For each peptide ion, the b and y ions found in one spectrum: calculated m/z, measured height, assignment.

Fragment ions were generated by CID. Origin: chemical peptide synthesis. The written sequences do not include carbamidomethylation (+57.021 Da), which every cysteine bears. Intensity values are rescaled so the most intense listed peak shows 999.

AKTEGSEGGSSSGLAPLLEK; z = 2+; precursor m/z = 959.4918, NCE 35
276.155 29 y2
301.187 23 b3
389.239 123 y3
430.230 57 b4
452.704 8 b10^2+
487.251 23 b5
496.220 28 b11^2+
502.324 52 y4
551.311 4 y11^2+
568.247 10 b13^2+
574.283 49 b6
599.376 999 y5
608.333 48 y13^2+
660.307 36 b15^2+
670.413 414 y6
672.854 31 y14^2+
703.326 119 b7
716.370 32 y15^2+
744.881 41 y16^2+
760.347 135 b8
765.376 31 b17^2+
783.497 66 y7
809.402 63 y17^2+
817.369 59 b9
821.918 93 b18^2+
840.519 172 y8
859.926 69 y18^2+
886.439 150 b19^2+
904.401 84 b10
927.551 956 y9
991.433 64 b11
1014.583 233 y10
1078.465 55 b12
1101.615 181 y11
1135.486 48 b13
1158.636 174 y12
1215.658 567 y13
1248.570 312 b14
1319.607 918 b15
1344.701 173 y14
1416.660 26 b16
1431.733 128 y15
1488.754 315 y16
1529.744 101 b17
1617.797 93 y17
1642.828 122 b18
1718.844 81 y18
1771.871 51 b19

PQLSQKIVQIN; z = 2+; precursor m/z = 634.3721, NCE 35
226.119 243 b2
246.145 159 y2
339.203 306 b3
374.203 135 y3
398.240 30 b7^2+
426.235 85 b4
447.774 26 b8^2+
465.274 3 y8^2+
473.272 113 y4
511.803 459 b9^2+
554.293 999 b5
568.345 890 b10^2+
585.846 24 y10^2+
586.356 55 y5
682.388 180 b6
714.451 118 y6
795.472 330 b7
842.509 80 y7
894.541 701 b8
929.541 380 y8
1022.599 534 b9
1042.625 486 y9
1135.683 56 b10
1170.684 10 y10

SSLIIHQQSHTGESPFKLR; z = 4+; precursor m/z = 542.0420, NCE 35
175.071 23 b2
175.119 23 y1
249.822 1 y6^3+
282.187 9 y4^2+
288.155 91 b3
288.203 91 y2
292.836 3 y7^3+
326.195 7 b6^2+
330.713 50 y5^2+
345.526 4 y9^3+
374.229 198 y6^2+
377.868 2 b10^3+
390.224 6 b7^2+
391.212 16 y10^3+
401.239 82 b4
411.551 12 b11^3+
416.298 31 y3
420.223 23 y11^3+
430.558 14 b12^3+
438.751 7 y7^2+
454.253 19 b8^2+
467.261 65 y8^2+
473.572 10 b13^3+
497.769 14 b9^2+
505.595 96 y13^3+
514.324 98 b5
517.785 146 y9^2+
534.934 13 b15^3+
551.281 377 y14^3+
563.366 40 y4
566.299 22 b10^2+
586.315 62 y10^2+
588.976 999 y15^3+
616.823 36 b11^2+
626.671 809 y16^3+
629.831 61 y11^2+
645.333 17 b12^2+
651.382 47 b6
660.419 92 y5
664.350 819 b18^3+
664.366 819 y17^3+
693.376 178 y18^3+
693.860 178 y12^2+
709.855 125 b13^2+
747.451 34 y6
753.371 36 b14^2+
757.889 111 y13^2+
779.441 11 b7
801.897 3 b15^2+
826.419 31 y14^2+
875.431 14 b16^2+
876.494 8 y7
907.500 8 b8
933.515 22 y8
939.479 1 b17^2+
939.503 1 y16^2+
994.532 10 b9
1034.563 12 y9
1131.591 1 b10
1258.654 1 y11

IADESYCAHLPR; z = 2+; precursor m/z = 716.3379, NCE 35
272.172 569 y2
300.155 57 b3
377.195 6 y6^2+
385.256 497 y3
429.198 100 b4
502.243 127 y8^2+
516.230 73 b5
522.315 390 y4
524.214 43 b9^2+
566.764 442 y9^2+
580.756 15 b10^2+
593.352 318 y5
624.277 785 y10^2+
629.282 29 b11^2+
659.796 348 y11^2+
679.293 58 b6
753.382 472 y6
839.324 45 b7
910.361 73 b8
916.446 397 y7
1003.478 440 y8
1047.420 622 b9
1132.520 201 y9
1160.504 999 b10
1247.547 109 y10
1257.557 48 b11
1318.584 19 y11

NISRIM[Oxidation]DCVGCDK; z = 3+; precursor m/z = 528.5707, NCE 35
147.113 1 y1
228.134 112 b2
236.137 3 b4^2+
240.100 5 y4^2+
262.140 9 y2
289.634 5 y5^2+
292.679 7 b5^2+
315.166 8 b3
366.197 16 b6^2+
369.649 5 y6^2+
422.170 9 y3
423.711 13 b7^2+
427.163 15 y7^2+
471.267 29 b4
479.192 93 y4
500.680 39 y8^2+
503.726 40 b8^2+
553.260 24 b9^2+
557.222 16 y9^2+
578.260 29 y5
581.771 8 b10^2+
584.352 9 b5
635.273 27 y10^2+
661.786 7 b11^2+
678.789 999 y11^2+
731.387 14 b6
735.331 37 y12^2+
738.291 17 y6
846.414 5 b7
853.318 22 y7
1000.353 1 y8
1006.444 1 b8
1105.513 1 b9
1113.437 1 y9

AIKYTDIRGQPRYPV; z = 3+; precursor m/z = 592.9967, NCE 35
185.128 3 b2
215.139 3 y2
238.647 1 b4^2+
289.171 1 b5^2+
313.223 10 b3
316.182 1 y5^2+
378.202 3 y3
380.211 2 y6^2+
403.226 1 b7^2+
408.722 1 y7^2+
476.287 56 b4
481.277 6 b8^2+
486.772 7 y8^2+
509.788 4 b9^2+
534.303 19 y4
543.314 999 y9^2+
573.817 8 b10^2+
577.334 8 b5
600.828 7 y10^2+
622.343 2 b11^2+
631.356 14 y5
651.352 71 y11^2+
692.361 333 b6
700.394 3 b12^2+
732.883 508 y12^2+
759.415 3 y6
781.926 4 b13^2+
796.931 315 y13^2+
805.445 1 b7
816.436 10 y7
830.452 6 b14^2+
853.473 4 y14^2+
961.547 1 b8
972.537 1 y8
1085.621 2 y9
1146.627 1 b10

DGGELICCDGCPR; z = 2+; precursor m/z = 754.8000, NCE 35
230.077 8 b3
272.172 137 y2
359.120 60 b4
432.202 65 y3
462.660 17 y7^2+
472.204 189 b5
489.224 180 y4
519.202 15 y8^2+
575.744 35 y9^2+
585.288 227 b6
604.251 74 y5
640.265 25 y10^2+
668.776 72 y11^2+
697.286 77 y12^2+
745.319 466 b7
764.281 165 y6
905.349 38 b8
924.312 999 y7
1020.376 93 b9
1037.396 413 y8
1077.398 46 b10
1150.480 136 y9
1237.428 187 b11
1279.523 11 y10
1334.481 9 b12
1336.544 4 y11

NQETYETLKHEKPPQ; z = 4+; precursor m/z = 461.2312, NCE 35
147.076 21 y1
235.142 2 y4^2+
243.109 121 b2
244.129 28 y2
288.496 3 y7^3+
299.663 1 y5^2+
326.191 5 y8^3+
341.182 32 y3
359.873 130 y9^3+
368.193 48 y6^2+
372.151 24 b3
402.887 88 y10^3+
415.535 20 b10^3+
432.240 16 y7^2+
457.242 2 y11^3+
469.277 12 y4
473.199 72 b4
488.782 19 y8^2+
490.924 747 y12^3+
501.248 10 b12^3+
533.599 20 b13^3+
533.939 999 y13^3+
539.306 262 y9^2+
554.269 70 b9^2+
565.949 53 b14^3+
576.625 157 y14^3+
598.320 37 y5
603.828 189 y10^2+
636.262 25 b5
685.359 43 y11^2+
735.378 16 y6
751.368 3 b12^2+
765.305 16 b6
848.420 2 b14^2+
863.473 2 y7
864.434 1 y14^2+
866.353 4 b7
979.437 1 b8

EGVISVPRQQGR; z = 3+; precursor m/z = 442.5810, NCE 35
175.119 1 y1
187.071 6 b2
232.140 6 y2
286.140 14 b3
322.683 20 y5^2+
360.199 3 y3
371.209 360 y6^2+
399.224 9 b4
419.743 1 b8^2+
420.744 251 y7^2+
464.260 999 y8^2+
483.772 3 b9^2+
486.256 3 b5
488.258 7 y4
520.802 201 y9^2+
570.336 86 y10^2+
576.312 1 b11^2+
585.324 2 b6
682.377 1 b7
741.411 1 y6